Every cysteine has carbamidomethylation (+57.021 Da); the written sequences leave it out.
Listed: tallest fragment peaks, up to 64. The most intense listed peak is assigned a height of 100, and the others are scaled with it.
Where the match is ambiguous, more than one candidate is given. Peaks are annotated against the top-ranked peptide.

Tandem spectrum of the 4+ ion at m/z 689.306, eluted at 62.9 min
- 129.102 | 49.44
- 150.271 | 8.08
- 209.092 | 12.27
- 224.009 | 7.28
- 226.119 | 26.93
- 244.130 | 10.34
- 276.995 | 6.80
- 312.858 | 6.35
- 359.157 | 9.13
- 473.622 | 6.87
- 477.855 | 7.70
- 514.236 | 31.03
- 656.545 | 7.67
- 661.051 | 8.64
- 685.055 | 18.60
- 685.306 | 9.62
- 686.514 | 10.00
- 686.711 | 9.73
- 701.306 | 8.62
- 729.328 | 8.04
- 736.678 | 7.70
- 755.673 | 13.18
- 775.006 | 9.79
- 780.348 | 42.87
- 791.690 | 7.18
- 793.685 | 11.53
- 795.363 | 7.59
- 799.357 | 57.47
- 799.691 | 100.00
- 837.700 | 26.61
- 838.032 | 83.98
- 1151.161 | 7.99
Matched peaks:
514.236 y8^2+
701.306 y11^2+
780.348 y19^3+
799.357 y20^3+
837.700 y21^3+
244.130 b2
359.157 b3
795.363 b8
226.119 b2-H2O
685.055 precursor-NH3^4+
685.306 precursor-NH3^4+ M+1
799.691 y20^3+ M+1
Peptide: DKDGPGPQWRSEMQDYERSGREM (prob. 90%)
Mods: none; Elemental formula: C113H172N36O41S2; Taxon: Trichoplusia ni; Precursor neutral mass: 2753.195 Da; Residues whose order the peaks leave open: D1-K2, P5-Q8, W9-E12, M13-D15, Y16-M23

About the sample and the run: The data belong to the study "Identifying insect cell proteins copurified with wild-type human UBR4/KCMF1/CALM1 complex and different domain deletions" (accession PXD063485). Origin (species): Trichoplusia ni. Conditions of this sample: strain: High Five cells; material: purified recombinant human UBR4/KCMF1/CALM1 complex with copurified insect proteins; extract: HisTrap affinity and size-exclusion purification. Digestion: Asp-N. Instrument: Orbitrap Exploris 480, HCD.